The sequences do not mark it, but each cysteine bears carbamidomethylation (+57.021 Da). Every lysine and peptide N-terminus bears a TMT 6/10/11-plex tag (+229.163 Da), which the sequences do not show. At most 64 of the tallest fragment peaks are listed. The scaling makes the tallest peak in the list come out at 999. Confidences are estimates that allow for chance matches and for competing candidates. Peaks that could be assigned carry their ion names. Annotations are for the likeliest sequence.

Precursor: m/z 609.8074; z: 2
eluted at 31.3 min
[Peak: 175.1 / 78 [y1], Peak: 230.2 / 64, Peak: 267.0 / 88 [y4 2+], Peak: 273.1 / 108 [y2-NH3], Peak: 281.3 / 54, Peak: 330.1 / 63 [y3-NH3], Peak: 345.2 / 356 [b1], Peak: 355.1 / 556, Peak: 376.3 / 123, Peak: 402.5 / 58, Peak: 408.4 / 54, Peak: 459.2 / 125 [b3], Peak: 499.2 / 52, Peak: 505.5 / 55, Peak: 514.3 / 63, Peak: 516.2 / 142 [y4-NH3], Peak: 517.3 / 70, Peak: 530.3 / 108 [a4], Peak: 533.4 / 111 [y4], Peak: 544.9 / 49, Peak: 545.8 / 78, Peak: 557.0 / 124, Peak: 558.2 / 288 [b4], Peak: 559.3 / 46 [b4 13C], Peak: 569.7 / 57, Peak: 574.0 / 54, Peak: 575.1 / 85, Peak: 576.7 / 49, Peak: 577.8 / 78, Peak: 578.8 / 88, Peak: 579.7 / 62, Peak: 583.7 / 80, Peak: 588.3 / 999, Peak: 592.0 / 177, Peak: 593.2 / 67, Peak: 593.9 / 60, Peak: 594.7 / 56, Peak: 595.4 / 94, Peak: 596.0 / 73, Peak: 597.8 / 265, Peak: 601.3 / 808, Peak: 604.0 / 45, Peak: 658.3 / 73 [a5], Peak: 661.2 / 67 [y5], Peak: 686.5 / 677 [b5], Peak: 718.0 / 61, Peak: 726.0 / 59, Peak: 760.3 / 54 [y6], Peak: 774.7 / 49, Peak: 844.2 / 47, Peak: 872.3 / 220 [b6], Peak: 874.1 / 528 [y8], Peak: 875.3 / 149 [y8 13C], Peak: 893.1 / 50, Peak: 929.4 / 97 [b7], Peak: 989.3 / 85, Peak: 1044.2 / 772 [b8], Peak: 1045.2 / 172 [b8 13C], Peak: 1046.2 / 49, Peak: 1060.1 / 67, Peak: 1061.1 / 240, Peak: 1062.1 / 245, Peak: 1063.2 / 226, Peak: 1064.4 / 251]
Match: DGGVQWGDR
Assignment confidence: secure
Competing matches: none found
PTMs: only the fixed ones; Molecular formula: C49[13C]4H80N15[15N]O17; Theoretical neutral mass: 1217.5992 Da; Explained intensity: 42%; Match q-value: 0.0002; From protein: Immunoglobulin superfamily member 3 (IGSF3, O75054); Taxon: Homo sapiens; Neutral mass: 1217.600 Da

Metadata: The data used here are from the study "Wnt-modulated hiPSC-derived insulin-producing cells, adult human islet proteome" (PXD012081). The sample analysed here came from Homo sapiens. The digest was prepared with trypsin. Note that the data were acquired on Orbitrap Fusion with CID fragmentation. Fragment masses are of low resolution, good to about 0.5 m/z.